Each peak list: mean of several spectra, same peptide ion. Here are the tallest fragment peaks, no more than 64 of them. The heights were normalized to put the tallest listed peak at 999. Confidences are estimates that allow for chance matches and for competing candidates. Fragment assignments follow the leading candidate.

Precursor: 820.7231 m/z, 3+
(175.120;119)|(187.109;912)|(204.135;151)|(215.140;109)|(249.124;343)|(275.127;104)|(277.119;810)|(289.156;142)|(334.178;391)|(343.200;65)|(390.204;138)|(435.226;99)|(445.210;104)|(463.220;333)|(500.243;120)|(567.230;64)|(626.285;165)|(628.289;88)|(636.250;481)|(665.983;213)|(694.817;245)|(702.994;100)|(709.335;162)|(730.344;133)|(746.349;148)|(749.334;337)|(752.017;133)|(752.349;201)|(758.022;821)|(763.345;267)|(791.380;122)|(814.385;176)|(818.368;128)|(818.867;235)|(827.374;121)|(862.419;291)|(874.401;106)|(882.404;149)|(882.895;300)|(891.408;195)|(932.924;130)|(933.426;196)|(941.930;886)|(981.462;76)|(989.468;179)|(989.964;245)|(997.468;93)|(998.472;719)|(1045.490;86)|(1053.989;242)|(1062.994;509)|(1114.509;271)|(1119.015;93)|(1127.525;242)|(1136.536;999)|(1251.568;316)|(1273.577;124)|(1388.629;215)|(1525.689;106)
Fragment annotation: 187.109 -> b2; 204.135 -> y2; 334.178 -> b3; 435.226 -> a4; 445.210 -> b4-H2O; 463.220 -> b4; 730.344 -> b12^2
Possible identities:
#1 SVFELTQQHHHDHLICLDCGK: 90%
Formula: C106H162N32O32S2
Monoisotopic mass: 2459.1474 Da
Share of listed intensity explained: 14%
Taxon: Escherichia coli
Order not shown by the fragments: S1-V2, L5-D12, H13-C19, G20-K21

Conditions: Origin (species): Escherichia coli. Fragmentation was done with HCD.